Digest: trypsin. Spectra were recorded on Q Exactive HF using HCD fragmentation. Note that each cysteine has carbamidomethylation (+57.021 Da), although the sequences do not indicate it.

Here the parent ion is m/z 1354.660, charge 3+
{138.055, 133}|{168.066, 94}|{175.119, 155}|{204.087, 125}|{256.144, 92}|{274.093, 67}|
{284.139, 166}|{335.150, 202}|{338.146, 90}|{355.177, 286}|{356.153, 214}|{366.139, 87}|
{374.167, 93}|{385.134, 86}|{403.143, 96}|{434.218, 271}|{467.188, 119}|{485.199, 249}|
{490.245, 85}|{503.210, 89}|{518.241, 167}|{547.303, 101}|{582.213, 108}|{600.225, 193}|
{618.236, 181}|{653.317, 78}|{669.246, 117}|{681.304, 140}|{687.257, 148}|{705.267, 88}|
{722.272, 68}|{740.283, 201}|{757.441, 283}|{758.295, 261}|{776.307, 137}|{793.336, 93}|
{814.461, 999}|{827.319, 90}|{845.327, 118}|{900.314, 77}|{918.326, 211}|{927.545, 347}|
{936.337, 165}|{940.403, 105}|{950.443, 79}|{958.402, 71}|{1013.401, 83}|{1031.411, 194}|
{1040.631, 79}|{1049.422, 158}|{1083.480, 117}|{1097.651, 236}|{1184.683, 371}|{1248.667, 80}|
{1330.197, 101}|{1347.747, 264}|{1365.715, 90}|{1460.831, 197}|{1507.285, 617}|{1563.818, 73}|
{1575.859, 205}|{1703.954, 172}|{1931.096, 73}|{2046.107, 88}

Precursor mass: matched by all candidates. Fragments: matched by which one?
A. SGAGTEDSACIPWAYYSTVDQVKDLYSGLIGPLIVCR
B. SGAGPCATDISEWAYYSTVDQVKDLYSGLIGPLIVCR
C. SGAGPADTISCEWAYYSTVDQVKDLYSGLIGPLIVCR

Choice A, SGAGTEDSACIPWAYYSTVDQVKDLYSGLIGPLIVCR.

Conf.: almost certain
Peak identities:
mz,ion
175.119,y(1)
335.150,y(2)
434.218,y(3)
547.303,y(4)
757.441,y(6)
814.461,y(7)
927.545,y(8)
1040.631,y(9)
1097.651,y(10)
1184.683,y(11)
1347.747,y(12)
1460.831,y(13)
1575.859,y(14)
1703.954,y(15)
1931.096,y(17)
2046.107,y(18)
1248.667,y(22)(2+)
1330.197,y(23)(2+)
1365.715,y(24)(2+)
1507.285,y(26)(2+)
1563.818,y(27)(2+)
374.167,b(5)
503.210,b(6)
618.236,b(7)
705.267,b(8)
776.307,b(9)
936.337,b(10)
1049.422,b(11)
356.153,b(5)-H2O
485.199,b(6)-H2O
600.225,b(7)-H2O
687.257,b(8)-H2O
758.295,b(9)-H2O
918.326,b(10)-H2O
1031.411,b(11)-H2O
256.144,int(PW-CO)
284.139,int(PW)
355.177,int(PWA)
518.241,int(PWAY)
681.304,int(PWAYY)